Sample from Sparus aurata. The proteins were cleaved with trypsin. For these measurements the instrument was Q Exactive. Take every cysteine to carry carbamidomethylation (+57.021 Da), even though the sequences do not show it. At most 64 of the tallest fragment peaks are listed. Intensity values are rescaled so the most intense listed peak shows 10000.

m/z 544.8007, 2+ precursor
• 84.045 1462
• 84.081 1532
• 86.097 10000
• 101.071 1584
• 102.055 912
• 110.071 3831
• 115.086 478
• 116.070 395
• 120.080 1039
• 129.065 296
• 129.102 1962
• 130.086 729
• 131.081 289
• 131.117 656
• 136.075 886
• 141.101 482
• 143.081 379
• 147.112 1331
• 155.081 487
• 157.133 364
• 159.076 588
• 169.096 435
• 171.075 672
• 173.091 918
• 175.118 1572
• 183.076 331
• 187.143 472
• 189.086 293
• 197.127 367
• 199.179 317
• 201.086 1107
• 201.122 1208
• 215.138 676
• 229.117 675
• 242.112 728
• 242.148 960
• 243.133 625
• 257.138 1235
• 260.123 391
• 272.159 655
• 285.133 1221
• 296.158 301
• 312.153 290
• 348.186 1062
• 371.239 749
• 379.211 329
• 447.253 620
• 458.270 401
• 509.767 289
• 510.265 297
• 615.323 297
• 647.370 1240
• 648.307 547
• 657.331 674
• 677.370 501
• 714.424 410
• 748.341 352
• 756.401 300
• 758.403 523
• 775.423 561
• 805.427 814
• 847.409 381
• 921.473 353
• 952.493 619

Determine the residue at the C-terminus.
Lysine, written K.

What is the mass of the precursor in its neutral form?
The expression (m/z − 1.00728) × 2 evaluates to 1087.587 Da.

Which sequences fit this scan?
EALQSLVGGSK (0.99)

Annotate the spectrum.
y1 +K: 147.112
y4 +GGS: 348.186
y5 +V: 447.253
y7 +SL: 647.370
y8 +Q: 775.423
b2 +EA: 201.086
y1-H2O: 129.102
y1-NH3: 130.086
y6-NH3++: 272.159
y8-NH3: 758.403
y8-H2O++: 379.211
b2-H2O: 183.076
b3-H2O: 296.158
a1: 102.055
a2: 173.091
imm(E-H2O): 84.045
imm(K-NH3): 84.081
imm(L/I): 86.097
imm(Q): 101.071

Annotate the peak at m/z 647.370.
The peak at m/z 647.370 is the ion y7, which here means the last 7 residues (SLVGGSK), charge 1+.

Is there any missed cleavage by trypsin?
None were missed.